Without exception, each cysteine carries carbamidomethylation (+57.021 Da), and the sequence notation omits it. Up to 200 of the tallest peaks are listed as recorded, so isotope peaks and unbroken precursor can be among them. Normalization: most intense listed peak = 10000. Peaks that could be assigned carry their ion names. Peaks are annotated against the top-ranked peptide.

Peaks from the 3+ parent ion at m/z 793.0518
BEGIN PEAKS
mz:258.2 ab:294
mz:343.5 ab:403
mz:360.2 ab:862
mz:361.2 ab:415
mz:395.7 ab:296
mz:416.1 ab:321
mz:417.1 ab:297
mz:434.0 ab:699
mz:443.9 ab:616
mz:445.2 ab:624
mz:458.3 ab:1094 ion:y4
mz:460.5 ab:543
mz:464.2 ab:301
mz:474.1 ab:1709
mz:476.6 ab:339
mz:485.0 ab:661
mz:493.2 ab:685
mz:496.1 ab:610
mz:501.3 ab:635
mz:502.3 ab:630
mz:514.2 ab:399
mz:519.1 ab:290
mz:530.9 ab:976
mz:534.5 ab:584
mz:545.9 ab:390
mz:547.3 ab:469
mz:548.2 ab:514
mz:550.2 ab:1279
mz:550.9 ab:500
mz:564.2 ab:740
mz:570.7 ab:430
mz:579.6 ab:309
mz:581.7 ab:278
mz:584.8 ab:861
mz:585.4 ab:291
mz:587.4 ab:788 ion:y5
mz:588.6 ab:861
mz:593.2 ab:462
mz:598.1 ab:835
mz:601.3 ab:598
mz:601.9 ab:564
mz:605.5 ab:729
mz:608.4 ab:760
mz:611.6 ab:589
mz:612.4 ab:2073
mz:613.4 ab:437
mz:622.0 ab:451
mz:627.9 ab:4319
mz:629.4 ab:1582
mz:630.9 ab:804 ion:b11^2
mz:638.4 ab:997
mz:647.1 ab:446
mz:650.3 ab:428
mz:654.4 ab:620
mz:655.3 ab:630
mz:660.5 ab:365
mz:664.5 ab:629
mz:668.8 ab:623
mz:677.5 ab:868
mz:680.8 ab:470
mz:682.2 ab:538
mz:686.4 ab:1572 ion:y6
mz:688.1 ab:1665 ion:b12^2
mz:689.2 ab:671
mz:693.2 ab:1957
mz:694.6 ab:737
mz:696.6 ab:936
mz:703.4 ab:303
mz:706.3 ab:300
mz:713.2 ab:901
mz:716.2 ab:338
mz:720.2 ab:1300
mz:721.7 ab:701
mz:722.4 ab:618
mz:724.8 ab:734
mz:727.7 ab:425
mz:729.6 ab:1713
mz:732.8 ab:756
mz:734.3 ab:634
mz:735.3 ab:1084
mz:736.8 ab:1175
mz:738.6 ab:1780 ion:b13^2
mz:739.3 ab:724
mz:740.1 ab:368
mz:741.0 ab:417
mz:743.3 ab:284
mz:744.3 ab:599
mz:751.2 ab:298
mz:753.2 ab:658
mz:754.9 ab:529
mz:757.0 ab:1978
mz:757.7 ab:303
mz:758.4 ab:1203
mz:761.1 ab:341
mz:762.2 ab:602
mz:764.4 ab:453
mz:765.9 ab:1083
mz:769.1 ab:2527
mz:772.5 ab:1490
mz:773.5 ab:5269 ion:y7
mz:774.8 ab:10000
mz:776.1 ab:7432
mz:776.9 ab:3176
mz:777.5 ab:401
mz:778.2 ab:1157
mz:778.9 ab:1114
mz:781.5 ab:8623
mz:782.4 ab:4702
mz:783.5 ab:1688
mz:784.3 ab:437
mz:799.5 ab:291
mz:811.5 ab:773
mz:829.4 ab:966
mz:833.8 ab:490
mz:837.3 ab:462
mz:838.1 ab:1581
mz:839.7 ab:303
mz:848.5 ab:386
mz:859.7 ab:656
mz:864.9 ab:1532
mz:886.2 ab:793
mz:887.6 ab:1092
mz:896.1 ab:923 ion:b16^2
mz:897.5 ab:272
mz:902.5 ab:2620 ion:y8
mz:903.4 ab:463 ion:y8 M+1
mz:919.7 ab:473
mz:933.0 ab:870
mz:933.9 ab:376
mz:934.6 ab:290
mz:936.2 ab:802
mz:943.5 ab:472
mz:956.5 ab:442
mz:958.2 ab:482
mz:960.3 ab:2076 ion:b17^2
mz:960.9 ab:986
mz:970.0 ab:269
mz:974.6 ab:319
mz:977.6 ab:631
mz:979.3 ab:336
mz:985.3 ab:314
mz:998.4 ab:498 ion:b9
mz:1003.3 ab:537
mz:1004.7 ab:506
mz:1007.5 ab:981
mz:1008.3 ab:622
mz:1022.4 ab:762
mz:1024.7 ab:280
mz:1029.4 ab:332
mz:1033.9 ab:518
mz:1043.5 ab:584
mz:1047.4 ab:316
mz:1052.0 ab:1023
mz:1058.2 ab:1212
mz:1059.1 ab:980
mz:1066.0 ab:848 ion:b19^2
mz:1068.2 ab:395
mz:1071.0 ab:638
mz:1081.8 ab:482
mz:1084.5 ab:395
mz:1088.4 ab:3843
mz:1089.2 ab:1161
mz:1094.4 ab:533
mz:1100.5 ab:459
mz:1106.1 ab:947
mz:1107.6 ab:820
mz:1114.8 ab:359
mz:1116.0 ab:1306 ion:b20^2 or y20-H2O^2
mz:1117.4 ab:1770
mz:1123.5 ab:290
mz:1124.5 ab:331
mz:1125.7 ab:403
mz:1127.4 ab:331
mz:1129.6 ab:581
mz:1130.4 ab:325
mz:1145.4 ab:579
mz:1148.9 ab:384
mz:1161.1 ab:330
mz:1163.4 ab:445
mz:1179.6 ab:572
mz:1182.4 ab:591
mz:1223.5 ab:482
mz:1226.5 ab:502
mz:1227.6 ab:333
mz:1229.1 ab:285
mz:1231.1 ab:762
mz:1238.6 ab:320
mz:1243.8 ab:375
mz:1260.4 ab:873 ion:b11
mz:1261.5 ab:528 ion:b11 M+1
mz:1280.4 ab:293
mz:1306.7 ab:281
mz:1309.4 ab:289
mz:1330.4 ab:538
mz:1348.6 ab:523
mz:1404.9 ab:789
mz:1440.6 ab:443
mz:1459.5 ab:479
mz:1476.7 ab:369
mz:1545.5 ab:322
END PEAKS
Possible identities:
* KPPTQTEESFDNTESVEPLTK 99%
Mods: none; Formula: C102H161N25O40; Calculated mass: 2376.1333 Da; Precursor mass error: +0.1 ppm; Intensity explained: 13%; Organism: Ceratopteris richardii

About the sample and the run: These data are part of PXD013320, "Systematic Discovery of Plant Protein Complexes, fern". Sample organism: Ceratopteris richardii. Sample conditions: run type: fraction series; material: frond extract; extract: native extract, size exclusion chromatography. The protein sample was treated with trypsin for digestion. Tandem mass spectra were obtained on Orbitrap Fusion. Fragments were measured at unit resolution, so match them within 0.5 m/z.